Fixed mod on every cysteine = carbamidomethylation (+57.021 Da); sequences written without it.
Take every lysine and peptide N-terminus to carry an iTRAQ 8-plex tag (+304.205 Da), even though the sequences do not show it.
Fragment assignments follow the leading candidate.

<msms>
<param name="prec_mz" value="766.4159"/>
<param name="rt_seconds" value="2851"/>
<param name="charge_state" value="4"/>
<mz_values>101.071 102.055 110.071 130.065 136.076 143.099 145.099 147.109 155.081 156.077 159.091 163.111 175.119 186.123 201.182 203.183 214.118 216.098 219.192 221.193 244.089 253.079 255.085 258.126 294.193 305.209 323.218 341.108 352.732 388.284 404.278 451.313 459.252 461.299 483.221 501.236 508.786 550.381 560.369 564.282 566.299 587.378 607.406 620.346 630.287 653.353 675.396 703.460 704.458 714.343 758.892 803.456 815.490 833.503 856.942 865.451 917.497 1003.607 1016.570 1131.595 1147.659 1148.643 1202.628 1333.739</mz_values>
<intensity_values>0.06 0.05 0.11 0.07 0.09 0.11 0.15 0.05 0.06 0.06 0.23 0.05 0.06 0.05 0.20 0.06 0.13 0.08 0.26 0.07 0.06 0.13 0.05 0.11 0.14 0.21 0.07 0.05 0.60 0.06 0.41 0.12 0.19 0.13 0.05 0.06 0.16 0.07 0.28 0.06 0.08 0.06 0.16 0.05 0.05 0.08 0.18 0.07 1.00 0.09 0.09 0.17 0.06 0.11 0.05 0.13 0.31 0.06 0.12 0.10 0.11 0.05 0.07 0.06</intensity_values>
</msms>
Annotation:
101.071 → Imm-Q
102.055 → Imm-E
155.081 → int PG
159.091 → Imm-W
186.123 → int NV-CO
214.118 → int NV
216.098 → int SQ
305.209 → cleaved tag
352.732 → y4++
404.278 → b1
461.299 → b2
550.381 → y2
560.369 → b3
587.378 → int PGK
607.406 → y3
675.396 → b4
704.458 → y4
803.456 → b5
815.490 → y5-H2O
833.503 → y5
917.497 → b6
1003.607 → y7
1016.570 → b7
1131.595 → b8
1147.659 → y9
1202.628 → b9
1333.739 → y10
First choice: VGVDQNVDASQVNVWGSGLEPGKV (99%)
Modified residues: only the fixed ones
Theoretical neutral mass: 3061.6294 Da
Precursor mass error: +1.7 ppm
Matched intensity: 59%
Bonds covered: 16 of 23
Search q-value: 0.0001
Source protein: Putative filamin-A isoform X3 (C7M84_021887, A0A423U897)
Location: 912-935
Observed mass: 3061.634 Da
Specificity: one end was not made by the enzyme

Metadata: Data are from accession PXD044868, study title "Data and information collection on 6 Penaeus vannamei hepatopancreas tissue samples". The sample was taken from Penaeus vannamei. Digestion: trypsin. Run on Q Exactive HF.